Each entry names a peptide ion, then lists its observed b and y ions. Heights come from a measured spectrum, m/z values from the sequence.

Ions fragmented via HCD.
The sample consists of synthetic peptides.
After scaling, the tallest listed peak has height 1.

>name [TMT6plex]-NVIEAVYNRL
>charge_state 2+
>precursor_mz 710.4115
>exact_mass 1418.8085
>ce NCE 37
                   mz    Relative intensity                 label
=================================================================
              288.203                 0.077                    y2
              344.213                 1.000                    b1
              402.246                 0.077                    y3
              443.282                 0.820                    b2
              556.366                 0.410                    b3
              565.309                 0.103                    y4
              644.864                 0.282                 b9 2+
              664.378                 0.077                    y5
              685.408                 0.692                    b4
              735.415                 0.436                    y6
              756.445                 0.897                    b5
              855.514                 0.564                    b6
              864.457                 0.333                    y7
              977.541                 0.308                    y8
             1018.577                 0.103                    b7
             1076.610                 0.179                    y9
             1132.620                 0.077                    b8

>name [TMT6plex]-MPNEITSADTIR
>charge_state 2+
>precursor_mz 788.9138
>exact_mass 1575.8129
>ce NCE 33
                   mz    Relative intensity                 label
=================================================================
              175.119                 0.250                    y1
              288.203                 0.040                    y2
              361.211                 1.000                    b1
              389.251                 0.560                    y3
              504.278                 0.030                    y4
              572.306                 0.050                    b3
              575.315                 0.010                    y5
              608.812                 0.040                y11 2+
              662.347                 0.040                    y6
              701.349                 0.180                    b4
              763.394                 0.130                    y7
              814.433                 0.100                    b5
              876.479                 0.110                    y8
              915.481                 0.050                    b6
             1002.513                 0.030                    b7
             1005.521                 0.050                    y9
             1073.550                 0.020                    b8
             1119.564                 0.030                   y10
             1188.577                 0.160                    b9
             1216.617                 0.660                   y11
             1289.625                 0.030                   b10
             1402.708                 0.030                   b11

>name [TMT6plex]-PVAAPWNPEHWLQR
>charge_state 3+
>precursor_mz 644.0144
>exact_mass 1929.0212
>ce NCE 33
                   mz    Relative intensity                 label
=================================================================
              175.119                 0.070                    y1
              303.178                 0.040                    y2
              370.204                 0.180                 y5 2+
              416.262                 0.080                    y3
              426.291                 0.050                    b2
              434.725                 0.020                 y6 2+
              483.251                 0.400                 y7 2+
              497.328                 0.220                    b3
              540.273                 0.080                 y8 2+
              568.366                 1.000                    b4
              602.341                 0.180                    y4
              664.851                 0.040                b10 2+
              665.418                 0.020                    b5
              681.839                 0.050                y10 2+
              739.400                 0.230                    y5
              757.891                 0.010                b11 2+
              814.433                 0.010                b12 2+
              851.498                 0.120                    b6
              868.442                 0.050                    y6
              965.495                 0.460                    y7
             1079.538                 0.070                    y8
             1191.636                 0.030                    b9
             1265.617                 0.020                    y9
             1362.670                 0.010                   y10

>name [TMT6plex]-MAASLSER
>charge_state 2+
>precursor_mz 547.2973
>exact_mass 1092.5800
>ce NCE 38
                   mz    Relative intensity                 label
=================================================================
              175.119                 1.000                    y1
              304.162                 0.030                    y2
              361.211                 0.260                    b1
              391.194                 0.050                    y3
              432.248                 0.190                    b2
              503.285                 0.260                    b3
              504.278                 0.070                    y4
              590.317                 0.540                    b4
              591.310                 0.210                    y5
              662.347                 0.120                    y6
              703.401                 0.270                    b5
              733.384                 0.240                    y7
              790.433                 0.190                    b6
              919.476                 0.170                    b7

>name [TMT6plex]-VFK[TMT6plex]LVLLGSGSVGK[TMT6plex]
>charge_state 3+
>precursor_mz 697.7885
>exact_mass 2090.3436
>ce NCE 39
                   mz    Relative intensity                 label
=================================================================
              329.239                 0.130                    b1
              376.276                 0.140                    y1
              417.286                 0.180                 b3 2+
              433.297                 0.410                    y2
              467.282                 0.010                 y8 2+
              473.828                 0.520                 b4 2+
              476.307                 0.040                    b2
              523.362                 1.000                 b5 2+
              532.366                 0.150                    y3
              579.904                 0.930                 b6 2+
              619.398                 0.110                    y4
              636.446                 0.380                 b7 2+
              664.957                 0.210                 b8 2+
              676.419                 0.340                    y5
              708.473                 0.110                 b9 2+
              736.984                 0.060                b10 2+
              763.451                 0.140                    y6
              780.500                 0.090                b11 2+
              808.529                 0.030                y12 2+
              820.473                 0.450                    y7
              830.034                 0.020                b12 2+
              833.565                 0.030                    b3
              858.545                 0.010                b13 2+
              882.063                 0.090                y13 2+
              933.557                 0.210                    y8
              946.649                 0.030                    b4
             1045.717                 0.050                    b5
             1046.641                 0.130                    y9
             1145.709                 0.030                   y10
             1158.802                 0.030                    b6
             1258.793                 0.020                   y11

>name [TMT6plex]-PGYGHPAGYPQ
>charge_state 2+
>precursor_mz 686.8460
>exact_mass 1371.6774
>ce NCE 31
                   mz    Relative intensity                 label
=================================================================
              147.076                 0.100                    y1
              244.129                 1.000                    y2
              371.198                 0.150                 b5 2+
              384.244                 0.010                    b2
              407.193                 0.040                    y3
              419.724                 0.030                 b6 2+
              455.243                 0.110                 b7 2+
              483.753                 0.390                 b8 2+
              547.308                 0.030                    b3
              565.285                 0.240                 b9 2+
              604.329                 0.080                    b4
              613.811                 0.010                b10 2+
              632.304                 0.080                    y6
              741.388                 0.390                    b5
              838.441                 0.010                    b6
              909.478                 0.050                    b7
              966.500                 0.080                    b8
             1129.563                 0.190                    b9

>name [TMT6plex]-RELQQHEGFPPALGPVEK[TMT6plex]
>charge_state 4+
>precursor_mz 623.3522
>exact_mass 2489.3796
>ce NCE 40
                   mz    Relative intensity                 label
=================================================================
              341.196                 0.020                 b6 3+
              351.223                 0.210                 y4 2+
              376.276                 0.710                    y1
              378.732                 0.020                 b4 2+
              379.734                 0.030                 y5 2+
              384.210                 0.040                 b7 3+
              386.271                 0.050                    b1
              403.218                 0.180                 b8 3+
              442.761                 0.060                 b5 2+
              452.240                 0.090                 b9 3+
              484.591                 0.050                b10 3+
              505.318                 1.000                    y2
              511.291                 0.210                 b6 2+
              515.314                 0.030                    b2
              516.942                 0.020                b11 3+
              568.847                 0.030                 y9 2+
              575.812                 0.220                 b7 2+
              604.323                 0.450                 b8 2+
              628.398                 0.030                    b3
              659.365                 0.020                y16 3+
              677.857                 0.940                 b9 2+
              701.440                 0.330                    y4
              726.383                 0.290                b10 2+
              756.457                 0.070                    b4
              758.461                 0.300                    y5
              774.910                 0.070                b11 2+
              810.428                 0.150                b12 2+
              871.545                 0.050                    y6
              884.515                 0.100                    b5
              895.481                 0.030                b14 2+
             1021.574                 0.040                    b6
             1150.617                 0.040                    b7
             1207.638                 0.060                    b8
             1354.707                 0.160                    b9

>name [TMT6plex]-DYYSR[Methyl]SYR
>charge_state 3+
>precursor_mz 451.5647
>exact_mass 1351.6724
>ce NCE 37
                   mz    Relative intensity                 label
=================================================================
              175.119                 0.280                    y1
              298.169                 0.050                 y4 2+
              338.182                 0.090                    y2
              341.685                 0.080                 y5 2+
              345.197                 0.880                    b1
              423.217                 0.100                 y6 2+
              425.214                 0.280                    y3
              464.740                 0.070                 b5 2+
              504.749                 1.000                 y7 2+
              508.256                 0.040                 b6 2+
              508.260                 0.930                    b2
              589.788                 0.100                 b7 2+
              671.324                 0.180                    b3
              758.356                 0.050                    b4

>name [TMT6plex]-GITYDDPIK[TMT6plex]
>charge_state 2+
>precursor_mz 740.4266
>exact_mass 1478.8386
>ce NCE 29
                   mz    Relative intensity                 label
=================================================================
              287.192                 0.020                    b1
              376.276                 0.150                    y1
              400.276                 0.070                    b2
              501.323                 0.030                    b3
              586.413                 1.000                    y3
              664.387                 0.020                    b4
              701.440                 0.180                    y4
              779.414                 0.240                    b5
              816.466                 0.030                    y5
              894.441                 0.880                    b6
              979.530                 0.040                    y6
             1080.578                 0.060                    y7
             1104.578                 0.070                    b8

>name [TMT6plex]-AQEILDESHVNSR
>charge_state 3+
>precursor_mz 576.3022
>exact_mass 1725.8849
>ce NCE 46
                   mz    Relative intensity                 label
=================================================================
              175.119                 0.230                    y1
              238.135                 0.010                 y4 2+
              262.151                 0.050                    y2
              301.207                 0.320                    b1
              306.664                 0.080                 y5 2+
              376.194                 0.170                    y3
              429.266                 0.550                    b2
              475.262                 0.280                    y4
              558.308                 1.000                    b3
              612.321                 0.100                    y5
              671.393                 0.200                    b4
              699.353                 0.090                    y6
              784.477                 0.030                    b5
              828.396                 0.060                    y7
              899.504                 0.090                    b6
              943.423                 0.050                    y8
             1056.507                 0.020                    y9

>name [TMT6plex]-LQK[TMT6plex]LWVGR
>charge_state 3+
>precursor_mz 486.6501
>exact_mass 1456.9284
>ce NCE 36
                   mz    Relative intensity                 label
=================================================================
              175.119                 0.560                    y1
              232.140                 0.120                    y2
              331.209                 0.120                    y3
              343.254                 0.190                    b1
              414.789                 0.540                 b3 2+
              471.331                 0.990                 b4 2+
              494.319                 0.080                 y6 2+
              517.288                 0.210                    y4
              558.348                 0.390                 y7 2+
              564.371                 1.000                 b5 2+
              613.905                 0.380                 b6 2+
              630.372                 0.110                    y5
              642.416                 0.540                 b7 2+
              987.630                 0.070                    y6

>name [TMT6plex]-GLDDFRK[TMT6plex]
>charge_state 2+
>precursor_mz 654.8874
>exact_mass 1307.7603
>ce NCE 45
                   mz    Relative intensity                 label
=================================================================
              287.192                 0.330                    b1
              376.276                 0.870                    y1
              397.740                 0.080                 y4 2+
              400.276                 0.140                    b2
              467.253                 0.030                 b6 2+
              515.303                 0.540                    b3
              630.330                 1.000                    b4
              679.445                 0.710                    y3
              777.398                 0.170                    b5
              933.499                 0.070                    b6